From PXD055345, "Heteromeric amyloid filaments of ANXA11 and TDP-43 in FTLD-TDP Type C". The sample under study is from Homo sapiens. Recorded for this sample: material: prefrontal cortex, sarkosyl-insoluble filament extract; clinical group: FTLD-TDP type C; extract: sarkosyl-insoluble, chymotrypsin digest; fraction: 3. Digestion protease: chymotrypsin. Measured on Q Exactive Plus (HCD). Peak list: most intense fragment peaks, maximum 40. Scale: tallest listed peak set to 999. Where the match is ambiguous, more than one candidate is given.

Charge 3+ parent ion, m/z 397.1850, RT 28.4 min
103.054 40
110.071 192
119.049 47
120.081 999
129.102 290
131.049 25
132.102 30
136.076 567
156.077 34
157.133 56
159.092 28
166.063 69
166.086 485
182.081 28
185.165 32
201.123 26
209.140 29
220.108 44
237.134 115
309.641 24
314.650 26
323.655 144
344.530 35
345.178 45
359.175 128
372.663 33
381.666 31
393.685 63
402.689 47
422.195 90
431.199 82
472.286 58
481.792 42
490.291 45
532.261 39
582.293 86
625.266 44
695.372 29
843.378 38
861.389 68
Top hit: VHSAHNASGYF (prob. 0.99)
Mods: none
Calculated mass: 1188.5312 Da
Precursor error: +1.6 ppm
Cleavages seen: 7 of 10
From protein: Disco-interacting protein 2 homolog C (DIP2C, Q9Y2E4)
Protein positions: 1376-1386
Taxon: Homo sapiens
Peak identities: y_1 (166.086) | b_2 (237.134) | b_5 (532.261) | b_6(2+) (323.655) | b_7(2+) (359.175) | b_8(2+) (402.689) | b_9 (861.389) | b_9(2+) (431.199) | b_6-H2O(2+) (314.650) | b_8-H2O(2+) (393.685) | b_9-H2O (843.378) | b_9-H2O(2+) (422.195) | a_2 (209.140) | immonium H (110.071) | immonium F (120.081) | immonium Y (136.076)